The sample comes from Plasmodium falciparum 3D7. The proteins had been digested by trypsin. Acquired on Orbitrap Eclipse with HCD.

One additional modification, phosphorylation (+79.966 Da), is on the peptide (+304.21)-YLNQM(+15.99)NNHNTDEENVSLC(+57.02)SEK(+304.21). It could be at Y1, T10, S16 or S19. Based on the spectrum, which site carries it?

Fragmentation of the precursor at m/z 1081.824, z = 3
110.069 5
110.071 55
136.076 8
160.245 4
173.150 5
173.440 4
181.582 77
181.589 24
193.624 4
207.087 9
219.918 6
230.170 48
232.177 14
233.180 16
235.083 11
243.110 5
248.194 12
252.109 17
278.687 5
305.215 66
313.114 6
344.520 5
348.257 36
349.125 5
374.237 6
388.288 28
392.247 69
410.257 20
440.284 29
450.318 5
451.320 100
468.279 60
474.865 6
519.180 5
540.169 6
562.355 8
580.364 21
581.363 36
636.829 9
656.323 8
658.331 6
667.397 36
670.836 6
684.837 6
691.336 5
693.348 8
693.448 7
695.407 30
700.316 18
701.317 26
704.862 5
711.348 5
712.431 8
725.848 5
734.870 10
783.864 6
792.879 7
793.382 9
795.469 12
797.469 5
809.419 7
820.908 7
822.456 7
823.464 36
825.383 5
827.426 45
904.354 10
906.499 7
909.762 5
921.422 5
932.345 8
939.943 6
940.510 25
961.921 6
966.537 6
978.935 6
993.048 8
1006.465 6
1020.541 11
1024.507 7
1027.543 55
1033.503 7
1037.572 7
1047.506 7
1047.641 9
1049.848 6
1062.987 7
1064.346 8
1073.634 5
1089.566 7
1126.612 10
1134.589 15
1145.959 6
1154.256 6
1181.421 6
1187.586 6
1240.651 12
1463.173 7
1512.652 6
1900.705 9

The evidence from y6 at 1027.543, y7 at 1126.612 and y8 at 1240.651 fits T10 and not S16. The observation of b1 at 468.279, b2 at 581.363 and b4 at 823.464 is consistent with T10 and inconsistent with Y1. y4 at 827.426, y5 at 940.510 and y6 at 1027.543 can be matched with the modification on T10, but not with it on S19. T10 bears the modification, and the peptide is (+304.21)-YLNQM(+15.99)NNHNT(+79.97)DEENVSLC(+57.02)SEK(+304.21).

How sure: high
Interpreted peaks: 110.071 (Imm-H) | 136.076 (Imm-Y) | 305.215 (intact tag) | 440.284 (a1) | 451.320 (y1) | 468.279 (b1) | 562.355 (y2-H2O) | 580.364 (y2) | 581.363 (b2) | 667.397 (y3) | 695.407 (b3) | 795.469 (a4) | 809.419 (y4-H2O) | 823.464 (b4) | 827.426 (y4) | 906.499 (b5-CH4SO) | 940.510 (y5) | 1020.541 (b6-CH4SO) | 1027.543 (y6) | 1126.612 (y7) | 1134.589 (b7-CH4SO) | 1240.651 (y8)